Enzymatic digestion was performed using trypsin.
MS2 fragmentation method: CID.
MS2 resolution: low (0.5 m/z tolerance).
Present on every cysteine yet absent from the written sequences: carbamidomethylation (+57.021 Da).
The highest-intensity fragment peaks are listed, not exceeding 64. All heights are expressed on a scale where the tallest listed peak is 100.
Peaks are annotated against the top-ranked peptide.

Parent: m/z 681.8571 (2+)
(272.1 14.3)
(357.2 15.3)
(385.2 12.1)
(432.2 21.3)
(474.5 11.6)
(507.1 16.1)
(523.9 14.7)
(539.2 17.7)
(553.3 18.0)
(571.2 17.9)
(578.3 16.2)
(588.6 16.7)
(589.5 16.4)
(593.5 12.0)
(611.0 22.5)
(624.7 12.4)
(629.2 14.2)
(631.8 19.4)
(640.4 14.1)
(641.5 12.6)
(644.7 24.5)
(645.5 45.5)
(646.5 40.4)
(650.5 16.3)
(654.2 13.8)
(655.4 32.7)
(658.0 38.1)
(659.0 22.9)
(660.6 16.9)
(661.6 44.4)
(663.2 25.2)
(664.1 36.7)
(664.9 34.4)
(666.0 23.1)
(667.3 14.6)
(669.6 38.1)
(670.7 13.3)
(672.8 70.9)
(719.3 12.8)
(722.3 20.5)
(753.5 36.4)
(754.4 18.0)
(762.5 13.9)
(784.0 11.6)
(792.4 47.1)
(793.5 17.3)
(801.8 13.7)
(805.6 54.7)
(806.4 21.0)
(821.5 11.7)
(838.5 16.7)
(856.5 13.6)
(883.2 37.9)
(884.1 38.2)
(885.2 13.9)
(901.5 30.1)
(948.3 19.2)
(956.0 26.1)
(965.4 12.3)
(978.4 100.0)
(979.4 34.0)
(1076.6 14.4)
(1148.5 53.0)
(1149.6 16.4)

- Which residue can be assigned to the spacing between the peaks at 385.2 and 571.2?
  Between the peaks lies a gap of 186.0, matching tryptophan (W), for which the residue mass is 186.1.

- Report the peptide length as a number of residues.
  Residue count: 12.

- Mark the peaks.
  b3 272.1
a4 357.2
b4 385.2
y4 507.1
b5-18 553.3
b5 571.2
y5 578.3
precursor-18^2 672.8
y7 792.4
y7 isotope 793.5
b8-18 838.5
b8 856.5
y8 978.4
y8 isotope 979.4
y10 1148.5
y10 isotope 1149.6

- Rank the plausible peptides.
  1. TLGLWDVACTVK (confidence 99%)

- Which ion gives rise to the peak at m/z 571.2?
  The peak at m/z 571.2 is b5: the first 5 residues (TLGLW), charge 1+.

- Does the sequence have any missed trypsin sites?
  Zero missed sites.

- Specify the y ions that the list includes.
  y4, y5, y7, y8 and y10.